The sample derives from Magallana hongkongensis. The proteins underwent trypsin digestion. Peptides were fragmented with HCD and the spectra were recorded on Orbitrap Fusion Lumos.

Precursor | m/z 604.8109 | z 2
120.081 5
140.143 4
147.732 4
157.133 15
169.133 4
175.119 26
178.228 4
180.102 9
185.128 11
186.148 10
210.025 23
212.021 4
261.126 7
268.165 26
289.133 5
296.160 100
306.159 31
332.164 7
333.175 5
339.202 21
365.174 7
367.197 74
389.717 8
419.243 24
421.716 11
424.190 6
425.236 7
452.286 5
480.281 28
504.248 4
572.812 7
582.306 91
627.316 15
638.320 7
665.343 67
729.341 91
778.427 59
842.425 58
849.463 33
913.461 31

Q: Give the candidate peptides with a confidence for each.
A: [Gln->pyro-Glu]-QALALM[Oxidation]YLMR (prob. 99%)

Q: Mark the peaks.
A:
157.133 → int. AL-CO
175.119 → y1
185.128 → int. AL
261.126 → int. LM[Oxidation]
268.165 → a3
289.133 → y2-NH3
296.160 → b3
306.159 → y2
332.164 → int. ALM[Oxidation]
333.175 → y5-CH4SO++
339.202 → a4
365.174 → y5++
367.197 → b4
389.717 → y6-CH4SO++
419.243 → y3
421.716 → y6++
424.190 → int. LM[Oxidation]Y
452.286 → a5
480.281 → b5
572.812 → parent-CH4SO++
582.306 → y4
627.316 → b6
665.343 → y5-CH4SO
729.341 → y5
778.427 → y6-CH4SO
842.425 → y6
849.463 → y7-CH4SO
913.461 → y7

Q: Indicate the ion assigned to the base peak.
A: m/z: 296.160 | Ion: b3 | Description: the first 3 residues (QAL), charge 1+

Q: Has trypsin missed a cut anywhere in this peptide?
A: None.

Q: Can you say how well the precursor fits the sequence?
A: Compared with the calculated m/z (604.8119), the error amounts to -1.7 ppm.